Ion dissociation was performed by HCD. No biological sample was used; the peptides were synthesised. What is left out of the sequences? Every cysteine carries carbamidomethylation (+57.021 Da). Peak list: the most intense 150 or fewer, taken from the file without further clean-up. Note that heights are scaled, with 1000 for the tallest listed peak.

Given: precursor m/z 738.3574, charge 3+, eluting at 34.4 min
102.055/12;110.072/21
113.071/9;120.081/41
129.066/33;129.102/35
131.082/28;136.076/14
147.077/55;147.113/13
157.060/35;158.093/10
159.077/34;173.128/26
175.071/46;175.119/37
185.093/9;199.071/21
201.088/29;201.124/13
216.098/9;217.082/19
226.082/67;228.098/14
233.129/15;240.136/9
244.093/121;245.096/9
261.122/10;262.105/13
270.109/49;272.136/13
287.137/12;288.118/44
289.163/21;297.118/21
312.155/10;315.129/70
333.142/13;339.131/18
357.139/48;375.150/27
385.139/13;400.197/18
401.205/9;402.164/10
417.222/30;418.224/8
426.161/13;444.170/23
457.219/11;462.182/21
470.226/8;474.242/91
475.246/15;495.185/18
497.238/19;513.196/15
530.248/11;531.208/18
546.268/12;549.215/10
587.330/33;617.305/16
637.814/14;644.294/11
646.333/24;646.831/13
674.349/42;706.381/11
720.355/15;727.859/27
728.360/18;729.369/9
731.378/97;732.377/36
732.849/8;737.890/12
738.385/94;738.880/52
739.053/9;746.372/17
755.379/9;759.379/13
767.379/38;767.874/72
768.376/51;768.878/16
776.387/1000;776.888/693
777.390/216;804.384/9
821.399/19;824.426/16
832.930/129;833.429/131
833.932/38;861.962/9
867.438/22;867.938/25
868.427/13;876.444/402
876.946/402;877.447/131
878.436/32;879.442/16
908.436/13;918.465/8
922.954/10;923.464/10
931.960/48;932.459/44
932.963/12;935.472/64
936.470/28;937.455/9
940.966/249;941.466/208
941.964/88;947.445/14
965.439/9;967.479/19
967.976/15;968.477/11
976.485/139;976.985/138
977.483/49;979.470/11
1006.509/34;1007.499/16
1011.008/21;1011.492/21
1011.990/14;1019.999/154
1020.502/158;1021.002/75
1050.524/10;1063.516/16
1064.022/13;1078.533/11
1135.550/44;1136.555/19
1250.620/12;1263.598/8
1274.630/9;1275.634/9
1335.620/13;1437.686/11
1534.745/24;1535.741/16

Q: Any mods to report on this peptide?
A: No modification to report.

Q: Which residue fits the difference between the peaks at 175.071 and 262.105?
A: The difference is 87.034, which corresponds to serine (S), residue mass 87.032.

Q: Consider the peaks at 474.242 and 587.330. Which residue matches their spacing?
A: Observed difference: 113.088. Matching residue: leucine or isoleucine (L/I). Residue mass: 113.084.

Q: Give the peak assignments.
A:
y(1)	175.12
y(3)	289.16
y(4)	417.22
y(5)	474.24
y(6)	587.33
y(7)	674.35
y(8)	731.38
y(9)	878.44
y(10)	935.47
y(11)	1006.51
y(12)	1135.55
y(13) 2+	646.33
y(14) 2+	727.86
y(15) 2+	776.39
y(16) 2+	832.93
y(17) 2+	876.44
y(18) 2+	940.97
y(19) 2+	976.49
y(20) 2+	1020.00
y(21) 2+	1063.52
b(2)	175.07
b(3)	262.11
b(4)	333.14
b(5)	462.18
b(6)	549.22
b(13)	1335.62
y(1)-NH3	158.09
y(3)-NH3	272.14
y(4)-NH3	400.20
y(5)-NH3	457.22
y(13)-NH3	1274.63
y(13)-NH3 2+	637.81
y(14)-NH3	1437.69
y(15)-NH3	1534.75
y(15)-H2O 2+	767.38
y(15)-NH3 2+	767.87
y(16)-NH3 2+	824.43
y(17)-H2O 2+	867.44
y(18)-H2O 2+	931.96
y(19)-H2O 2+	967.48
y(20)-H2O 2+	1011.01
y(20)-NH3 2+	1011.49
b(2)-H2O	157.06
b(3)-H2O	244.09
b(4)-H2O	315.13
b(5)-H2O	444.17
b(6)-H2O	531.21
b(7)-H2O	644.29
b(14)-H2O 2+	732.85
a(2)	147.08
int AG	129.07
int SA-CO	131.08
int SA	159.08
int SI-CO	173.13
int ES-H2O	199.07
int AE	201.09
int SI	201.12
int ES	217.08
int PY-CO	233.13
int PY	261.12
int SAE-H2O	270.11
int SAE	288.12
int SSAE	375.15
int AESI	401.21
int PYRE	546.27
int PYREA	617.31
imm. E	102.06
imm. F	120.08
imm. Y	136.08
b(3)-H2O 13C	245.10
y(4) 13C	418.22
y(5) 13C	475.25
y(13) 2+ 13C	646.83
y(14) 2+ 13C	728.36
y(8) 13C	732.38
y(15)-NH3 2+ 13C	768.38
y(15)-NH3 2+ 13C2	768.88
y(15) 2+ 13C	776.89
y(15) 2+ 13C2	777.39
y(16) 2+ 13C	833.43
y(16) 2+ 13C2	833.93
y(17)-H2O 2+ 13C	867.94
y(17) 2+ 13C	876.95
y(17) 2+ 13C2	877.45
y(9) 13C	879.44
y(18)-H2O 2+ 13C	932.46
y(18)-H2O 2+ 13C2	932.96
y(10) 13C	936.47
y(18) 2+ 13C	941.47
y(18) 2+ 13C2	941.96
y(19)-H2O 2+ 13C	967.98
y(19)-H2O 2+ 13C2	968.48
y(19) 2+ 13C	976.99
y(19) 2+ 13C2	977.48
y(20)-NH3 2+ 13C	1011.99
y(20) 2+ 13C	1020.50
y(20) 2+ 13C2	1021.00
y(21) 2+ 13C	1064.02
y(12) 13C	1136.56
y(13)-NH3 13C	1275.63
y(15)-NH3 13C	1535.74

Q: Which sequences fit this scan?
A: SSSAESIPYREAGFGSLGQGGR
Estimated probability: 99%
Also possible: nothing close

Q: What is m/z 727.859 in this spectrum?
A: That's y(14) 2+ at m/z 727.859, in other words the last 14 residues (YREAGFGSLGQGGR), charge 2+.

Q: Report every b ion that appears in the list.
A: b2, b3, b4, b5, b6 and b13.

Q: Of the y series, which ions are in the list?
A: y1, y3, y4, y5, y6, y7, y8, y9, y10, y11, y12, y13, y14, y15, y16, y17, y18, y19, y20 and y21.

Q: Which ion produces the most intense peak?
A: The ion observed at m/z 776.387 is y(15) 2+. It represents the last 15 residues (PYREAGFGSLGQGGR), charge 2+.